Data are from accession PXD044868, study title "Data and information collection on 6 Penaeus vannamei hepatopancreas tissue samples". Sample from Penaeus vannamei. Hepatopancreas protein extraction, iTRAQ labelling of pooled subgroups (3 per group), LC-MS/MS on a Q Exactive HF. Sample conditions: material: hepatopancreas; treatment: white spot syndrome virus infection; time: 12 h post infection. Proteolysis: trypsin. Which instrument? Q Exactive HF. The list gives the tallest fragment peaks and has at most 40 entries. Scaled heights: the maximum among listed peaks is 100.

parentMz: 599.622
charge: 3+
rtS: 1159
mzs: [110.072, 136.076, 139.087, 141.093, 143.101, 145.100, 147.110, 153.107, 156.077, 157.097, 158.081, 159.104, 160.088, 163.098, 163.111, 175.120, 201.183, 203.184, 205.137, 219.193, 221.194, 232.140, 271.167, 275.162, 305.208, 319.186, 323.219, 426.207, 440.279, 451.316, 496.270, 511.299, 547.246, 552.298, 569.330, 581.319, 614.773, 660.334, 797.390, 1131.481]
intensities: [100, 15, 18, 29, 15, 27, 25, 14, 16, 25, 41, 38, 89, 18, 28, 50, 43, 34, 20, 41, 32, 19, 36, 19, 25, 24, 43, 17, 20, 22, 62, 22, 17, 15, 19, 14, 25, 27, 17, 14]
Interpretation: [iTRAQ8plex]-TYPSSC[Carbamidomethyl]HLENER (0.99)
Elemental formula: C68[13C]7H117N22[15N]O26S
Share of listed intensity explained: 24%
Cleavages seen: 6 of 11
Neutral mass: 1795.844 Da
Order taken from the database: T1-Y2, S4-C6, E9-E11
Interpreted peaks:
110.072	imm H
136.076	imm Y
175.120	y1
547.246	y4
569.330	b2
614.773	y10++
660.334	y5
797.390	y6
1131.481	y9